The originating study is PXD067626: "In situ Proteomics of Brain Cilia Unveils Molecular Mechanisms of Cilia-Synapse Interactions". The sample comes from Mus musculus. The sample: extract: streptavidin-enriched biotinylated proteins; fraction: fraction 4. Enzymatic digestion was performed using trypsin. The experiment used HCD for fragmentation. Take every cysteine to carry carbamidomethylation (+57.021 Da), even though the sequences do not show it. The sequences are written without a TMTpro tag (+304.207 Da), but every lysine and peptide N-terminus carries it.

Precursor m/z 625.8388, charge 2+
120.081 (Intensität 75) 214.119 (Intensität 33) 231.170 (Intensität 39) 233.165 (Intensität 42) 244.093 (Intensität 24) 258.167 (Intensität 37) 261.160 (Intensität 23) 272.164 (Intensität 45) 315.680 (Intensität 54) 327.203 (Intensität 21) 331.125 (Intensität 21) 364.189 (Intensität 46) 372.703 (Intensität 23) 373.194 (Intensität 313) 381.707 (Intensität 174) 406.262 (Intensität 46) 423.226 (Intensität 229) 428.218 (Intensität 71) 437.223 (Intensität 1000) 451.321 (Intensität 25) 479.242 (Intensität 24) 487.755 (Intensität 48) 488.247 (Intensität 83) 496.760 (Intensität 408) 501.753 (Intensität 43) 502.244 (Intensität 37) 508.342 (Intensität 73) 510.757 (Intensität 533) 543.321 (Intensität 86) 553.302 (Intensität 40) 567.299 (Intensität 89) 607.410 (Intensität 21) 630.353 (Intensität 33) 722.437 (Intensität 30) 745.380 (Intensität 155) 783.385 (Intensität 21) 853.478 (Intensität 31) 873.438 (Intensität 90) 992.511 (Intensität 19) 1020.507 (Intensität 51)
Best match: THSDQFLV (99%)
PTMs: only the fixed ones | Monoisotopic mass: 1249.6627 Da | Mass error: +0.2 ppm | Matched intensity: 67% | Protein match: ATP synthase F(1) complex subunit gamma, mitochondrial (Atp5f1c, Q91VR2) | Protein positions: 144-151 | Species: Mus musculus | Measured neutral mass: 1249.663 Da | Cleavage: one end was not made by the enzyme
Identified fragments: 120.081 is Imm-F, 231.170 is y(2), 233.165 is int FL-CO, 244.093 is int DQ, 261.160 is int FL, 331.125 is int SDQ, 364.189 is b(4)-H2O^2, 373.194 is b(4)^2, 406.262 is b(1), 428.218 is b(5)-H2O^2, 437.223 is b(5)^2, 501.753 is b(6)-H2O^2, 502.244 is b(6)-NH3^2, 510.757 is b(6)^2, 543.321 is b(2), 567.299 is b(7)^2, 630.353 is b(3), 745.380 is b(4), 873.438 is b(5), 992.511 is a(6), 1020.507 is b(6)